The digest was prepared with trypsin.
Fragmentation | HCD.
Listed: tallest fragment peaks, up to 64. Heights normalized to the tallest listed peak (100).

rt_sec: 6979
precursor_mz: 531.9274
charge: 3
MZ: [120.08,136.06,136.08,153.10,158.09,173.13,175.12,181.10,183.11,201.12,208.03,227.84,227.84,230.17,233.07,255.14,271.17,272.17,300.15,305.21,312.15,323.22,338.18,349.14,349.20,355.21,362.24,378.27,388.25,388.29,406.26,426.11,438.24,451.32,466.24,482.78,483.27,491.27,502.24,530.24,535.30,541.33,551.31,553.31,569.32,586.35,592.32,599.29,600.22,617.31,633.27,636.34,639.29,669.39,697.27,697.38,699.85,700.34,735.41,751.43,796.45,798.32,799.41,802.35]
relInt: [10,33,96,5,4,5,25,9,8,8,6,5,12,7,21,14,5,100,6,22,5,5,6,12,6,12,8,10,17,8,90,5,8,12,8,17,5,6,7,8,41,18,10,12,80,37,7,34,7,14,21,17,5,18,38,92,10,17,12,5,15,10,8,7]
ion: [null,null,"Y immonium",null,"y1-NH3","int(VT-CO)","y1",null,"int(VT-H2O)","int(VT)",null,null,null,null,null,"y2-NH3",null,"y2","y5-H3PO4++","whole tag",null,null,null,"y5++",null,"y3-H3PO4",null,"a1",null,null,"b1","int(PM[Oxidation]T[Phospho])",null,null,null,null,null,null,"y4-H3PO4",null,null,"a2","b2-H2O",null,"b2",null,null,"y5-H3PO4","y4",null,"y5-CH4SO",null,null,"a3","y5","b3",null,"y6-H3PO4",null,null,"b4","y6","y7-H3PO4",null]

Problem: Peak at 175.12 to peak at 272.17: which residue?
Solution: Observed difference: 97.05. Matching residue: proline (P). Residue mass: 97.05.

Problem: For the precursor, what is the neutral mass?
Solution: It is 1592.760 Da, since (m/z − 1.00728) × 3 gives that value.

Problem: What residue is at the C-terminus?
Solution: That is arginine (R).

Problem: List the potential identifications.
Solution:
* [TMTpro]-TYQVTPM[Oxidation]T[Phospho]PR (99%)

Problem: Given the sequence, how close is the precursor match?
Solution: Theory gives m/z 531.9271; the error is then +0.6 ppm.

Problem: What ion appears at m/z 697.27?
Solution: The ion at m/z 697.27 is y5, corresponding to the last 5 residues (PMTPR), charge 1+.